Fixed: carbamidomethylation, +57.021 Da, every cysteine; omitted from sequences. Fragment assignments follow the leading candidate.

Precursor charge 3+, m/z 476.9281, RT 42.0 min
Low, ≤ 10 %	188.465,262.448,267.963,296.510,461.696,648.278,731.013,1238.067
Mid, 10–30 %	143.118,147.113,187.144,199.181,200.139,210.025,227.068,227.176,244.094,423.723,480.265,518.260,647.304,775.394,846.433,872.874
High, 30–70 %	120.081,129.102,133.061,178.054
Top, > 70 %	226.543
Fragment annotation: 227.068 is b2-NH3, 244.094 is b2, 423.723 is y7²⁺, 480.265 is y8²⁺, 518.260 is y4, 647.304 is y5, 775.394 is y6, 846.433 is y7
Best match: DQLLLAKEDVER
How sure: 99%
Error: +0.3 ppm
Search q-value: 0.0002
Protein: Myosin 5 (FOMPIDRAFT_100965, S8DW45)

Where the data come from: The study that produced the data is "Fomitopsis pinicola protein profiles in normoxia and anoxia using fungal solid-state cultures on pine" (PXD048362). The biological material was derived from Fomitopsis pinicola. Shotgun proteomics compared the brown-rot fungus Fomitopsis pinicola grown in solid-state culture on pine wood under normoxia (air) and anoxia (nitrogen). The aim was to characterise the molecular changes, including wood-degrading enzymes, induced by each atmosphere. The peptides result from digestion with trypsin. MS/MS acquired on Orbitrap Exploris 480.